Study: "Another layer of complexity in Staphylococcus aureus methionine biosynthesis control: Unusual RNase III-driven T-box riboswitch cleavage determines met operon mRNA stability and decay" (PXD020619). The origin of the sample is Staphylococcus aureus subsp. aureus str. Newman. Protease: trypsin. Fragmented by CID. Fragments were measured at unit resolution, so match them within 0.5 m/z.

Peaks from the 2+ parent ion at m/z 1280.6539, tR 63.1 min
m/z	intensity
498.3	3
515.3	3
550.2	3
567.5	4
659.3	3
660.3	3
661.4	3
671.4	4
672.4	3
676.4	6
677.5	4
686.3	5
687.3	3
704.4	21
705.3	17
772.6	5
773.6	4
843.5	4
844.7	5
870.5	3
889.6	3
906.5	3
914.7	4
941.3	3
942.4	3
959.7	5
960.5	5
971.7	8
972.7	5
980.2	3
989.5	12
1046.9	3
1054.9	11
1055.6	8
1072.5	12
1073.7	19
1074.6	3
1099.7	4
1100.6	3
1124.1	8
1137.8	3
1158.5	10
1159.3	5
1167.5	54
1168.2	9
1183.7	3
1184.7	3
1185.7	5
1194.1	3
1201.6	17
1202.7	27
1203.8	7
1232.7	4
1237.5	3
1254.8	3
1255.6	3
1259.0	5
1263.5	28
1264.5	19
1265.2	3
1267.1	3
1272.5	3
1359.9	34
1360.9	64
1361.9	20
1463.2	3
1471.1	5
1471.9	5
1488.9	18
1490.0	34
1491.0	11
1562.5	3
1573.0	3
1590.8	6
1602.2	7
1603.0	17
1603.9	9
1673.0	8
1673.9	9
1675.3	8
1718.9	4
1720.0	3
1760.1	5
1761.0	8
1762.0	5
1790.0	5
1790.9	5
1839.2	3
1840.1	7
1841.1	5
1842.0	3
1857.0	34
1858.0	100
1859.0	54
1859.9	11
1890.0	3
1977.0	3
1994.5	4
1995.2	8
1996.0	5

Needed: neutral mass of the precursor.
It is 2559.293 Da, since (m/z − 1.00728) × 2 gives that value.

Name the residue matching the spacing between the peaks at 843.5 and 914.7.
The gap is 71.2, which matches alanine (A), residue mass 71.0.

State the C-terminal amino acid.
Arginine, i.e. R.

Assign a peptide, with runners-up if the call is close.
1. VESHNHPSAIEPYQGAATGVGGIIR (prob. 99%)

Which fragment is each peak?
498.3 [y(5)-NH3], 515.3 [y(5)], 550.2 [b(5)-NH3], 671.4 [y(7)], 676.4 [a(6)], 686.3 [b(6)-H2O], 704.4 [b(6)], 772.6 [y(8)], 843.5 [y(9)], 870.5 [b(8)-H2O], 914.7 [y(10)], 942.4 [b(9)-NH3], 971.7 [y(11)], 972.7 [y(11) M+1], 1054.9 [y(21)++], 1055.6 [b(10)-NH3], 1072.5 [b(10)], 1099.7 [y(12)], 1183.7 [b(11)-H2O], 1184.7 [b(11)-NH3], 1201.6 [b(11)], 1359.9 [y(14)], 1471.9 [y(15)-NH3], 1488.9 [y(15)], 1673.0 [y(17)], 1673.9 [y(17) M+1], 1760.1 [y(18)], 1840.1 [y(19)-NH3], 1841.1 [y(19)-NH3 M+1], 1857.0 [y(19)], 1890.0 [b(18)], 1977.0 [y(20)-NH3]

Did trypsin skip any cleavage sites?
None present.